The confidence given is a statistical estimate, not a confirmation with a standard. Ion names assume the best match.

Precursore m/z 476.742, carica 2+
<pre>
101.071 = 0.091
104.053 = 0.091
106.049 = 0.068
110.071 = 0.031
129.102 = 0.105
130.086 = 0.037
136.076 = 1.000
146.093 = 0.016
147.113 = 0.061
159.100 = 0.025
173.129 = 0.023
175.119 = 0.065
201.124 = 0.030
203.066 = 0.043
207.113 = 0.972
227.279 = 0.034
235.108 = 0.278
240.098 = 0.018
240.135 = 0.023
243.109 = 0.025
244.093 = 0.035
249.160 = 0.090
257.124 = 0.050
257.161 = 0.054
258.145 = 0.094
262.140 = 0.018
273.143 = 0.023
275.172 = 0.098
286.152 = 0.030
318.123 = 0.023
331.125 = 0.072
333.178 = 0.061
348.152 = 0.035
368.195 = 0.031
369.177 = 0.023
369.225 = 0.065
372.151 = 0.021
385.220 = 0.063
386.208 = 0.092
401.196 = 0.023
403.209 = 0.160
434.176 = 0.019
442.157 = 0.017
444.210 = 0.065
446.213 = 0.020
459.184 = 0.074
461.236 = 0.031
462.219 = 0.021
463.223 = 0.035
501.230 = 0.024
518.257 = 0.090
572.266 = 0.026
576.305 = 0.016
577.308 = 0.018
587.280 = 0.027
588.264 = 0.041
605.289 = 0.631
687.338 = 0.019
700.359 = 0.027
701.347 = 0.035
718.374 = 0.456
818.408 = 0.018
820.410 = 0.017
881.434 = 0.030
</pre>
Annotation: 147.113 [y1 +K] | 275.172 [y2 +Q] | 518.257 [y4 +DQ] | 605.289 [y5 +S] | 718.374 [y6 +I] | 881.434 [y7 +Y] | 235.108 [b2 +AY] | 129.102 [y1-H2O] | 130.086 [y1-NH3] | 257.161 [y2-H2O] | 258.145 [y2-NH3] | 385.220 [y3-H2O] | 386.208 [y3-NH3] | 501.230 [y4-NH3] | 587.280 [y5-H2O] | 588.264 [y5-NH3] | 700.359 [y6-H2O] | 701.347 [y6-NH3] | 207.113 [a2] | 173.129 [int. IS-CO] | 201.124 [int. IS] | 203.066 [int. SD] | 244.093 [int. DQ] | 257.124 [int. QQ] | 331.125 [int. SDQ] | 372.151 [int. DQQ] | 444.210 [int. ISDQ] | 459.184 [int. SDQQ] | 101.071 [imm(Q)] | 136.076 [imm(Y)]
Proposed peptide: AYISDQQK (prob. 0.50); or AYLSDQQK (prob. 0.50)

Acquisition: For digestion, trypsin was used. Peptides were fragmented with HCD.